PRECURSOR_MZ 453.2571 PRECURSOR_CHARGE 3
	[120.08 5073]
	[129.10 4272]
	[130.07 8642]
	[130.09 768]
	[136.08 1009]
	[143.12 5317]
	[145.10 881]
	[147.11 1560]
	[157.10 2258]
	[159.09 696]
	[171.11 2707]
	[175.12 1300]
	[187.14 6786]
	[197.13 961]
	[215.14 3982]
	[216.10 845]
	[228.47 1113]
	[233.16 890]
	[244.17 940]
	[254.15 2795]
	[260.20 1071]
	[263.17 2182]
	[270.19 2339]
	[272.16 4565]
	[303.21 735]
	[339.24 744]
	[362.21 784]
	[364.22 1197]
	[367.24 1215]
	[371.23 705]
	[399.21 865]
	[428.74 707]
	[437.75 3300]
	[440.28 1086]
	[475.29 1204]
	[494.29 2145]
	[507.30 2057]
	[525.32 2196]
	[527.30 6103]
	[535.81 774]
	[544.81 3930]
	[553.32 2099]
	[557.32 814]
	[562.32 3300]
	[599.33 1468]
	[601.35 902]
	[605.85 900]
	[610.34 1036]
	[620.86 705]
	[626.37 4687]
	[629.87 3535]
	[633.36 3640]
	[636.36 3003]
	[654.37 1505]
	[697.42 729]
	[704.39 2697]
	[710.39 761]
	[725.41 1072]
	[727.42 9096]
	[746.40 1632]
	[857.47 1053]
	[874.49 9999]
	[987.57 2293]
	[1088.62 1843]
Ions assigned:
y_1-H2O+: 129.10
y_1-NH3+: 130.09
y_1+: 147.11
imm W: 159.09
b_3-H2O++: 175.12
y_2+: 260.20
b_2+: 270.19
y_3-NH3+: 371.23
y_4+: 475.29
b_4+: 553.32
y_5+: 562.32
y_6+: 633.36
b_5-H2O+: 636.36
b_5+: 654.37
a_6+: 697.42
y_7+: 704.39
b_6+: 725.41
Best match: RIPWTAASSQLK
Certainty: secure
Calculated mass: 1356.7514 Da; Precursor mass error: -1.4 ppm; Share of listed intensity explained: 21%; Cleavages seen: 8 of 11; Protein match: SRA stem-loop-interacting RNA-binding protein, mitochondrial (SLIRP, Q9GZT3); Location: 25-36; Organism: Homo sapiens; Precursor neutral mass: 1356.749 Da; Residues the ladder does not order: R1-I2, P3-W4, S9-Q10
Probably mixed in: VGITLFTVSHRK, 3+, precursor 453.27. Ions: b_2+ 157.10, y_2+ 303.21, y_3+ 440.28, y_4+ 527.30, y_5+ 626.37, y_6+ 727.42, y_7+ 874.49, y_8+ 987.57, y_9+ 1088.62

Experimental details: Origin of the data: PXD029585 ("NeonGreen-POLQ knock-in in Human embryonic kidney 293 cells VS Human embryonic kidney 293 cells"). Species sampled: Homo sapiens. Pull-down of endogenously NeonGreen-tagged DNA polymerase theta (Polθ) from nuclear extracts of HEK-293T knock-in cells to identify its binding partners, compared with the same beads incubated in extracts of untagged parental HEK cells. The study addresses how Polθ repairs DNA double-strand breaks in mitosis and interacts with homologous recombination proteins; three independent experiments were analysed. The sample: strain: HEK-293T; material: nuclear extract; extract: mNeonGreen-Trap immunoprecipitation. The digestion used trypsin. MS instrument: Orbitrap Exploris 480 | fragmentation: HCD.